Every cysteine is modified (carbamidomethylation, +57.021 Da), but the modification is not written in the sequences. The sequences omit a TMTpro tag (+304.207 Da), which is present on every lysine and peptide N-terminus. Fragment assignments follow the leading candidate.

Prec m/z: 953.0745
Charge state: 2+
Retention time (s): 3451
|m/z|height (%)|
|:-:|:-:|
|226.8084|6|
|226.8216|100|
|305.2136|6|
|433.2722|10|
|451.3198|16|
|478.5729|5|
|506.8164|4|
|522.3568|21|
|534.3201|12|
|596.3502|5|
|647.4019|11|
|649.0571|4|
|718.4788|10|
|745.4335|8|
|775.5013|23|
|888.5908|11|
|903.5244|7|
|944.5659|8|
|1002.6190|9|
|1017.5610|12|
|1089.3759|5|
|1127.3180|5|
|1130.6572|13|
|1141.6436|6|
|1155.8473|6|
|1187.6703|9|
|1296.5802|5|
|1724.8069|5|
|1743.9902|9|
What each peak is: 451.3198 y1+, 522.3568 y2+, 718.4788 y4+, 775.5013 y5+, 888.5908 y6+, 1002.6190 y7+, 433.2722 b1+, 534.3201 b2+, 647.4019 b3+, 903.5244 b5+, 1017.5610 b6+, 1130.6572 b7+, 1187.6703 b8+, 944.5659 parent-NH3++, 305.2136 cleaved tag
Plausible peptides: {"QTIQQNLGPVAK": "99%"}
Modifications: only the fixed ones | Elemental formula: C72[13C]14H147N19[15N]4O24 | Monoisotopic mass: 1904.1340 Da | Explained intensity: 51% | Bonds covered: 9 of 11 | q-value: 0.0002 | Species: Bdellovibrio bacteriovorus | Precursor neutral mass: 1904.134 Da | Order not fixed by the main ion series: P9-V10

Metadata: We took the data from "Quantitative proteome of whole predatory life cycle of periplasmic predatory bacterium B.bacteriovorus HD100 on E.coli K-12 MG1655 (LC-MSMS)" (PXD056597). Sample origin: Bdellovibrio bacteriovorus HD100. Recorded for this sample: strain: HD100 and K-12 MG1655; material: cell pellet; genotype: wild type; medium: Ca/HEPES buffer. The proteins were cleaved with trypsin. Recorded on Orbitrap Fusion Lumos.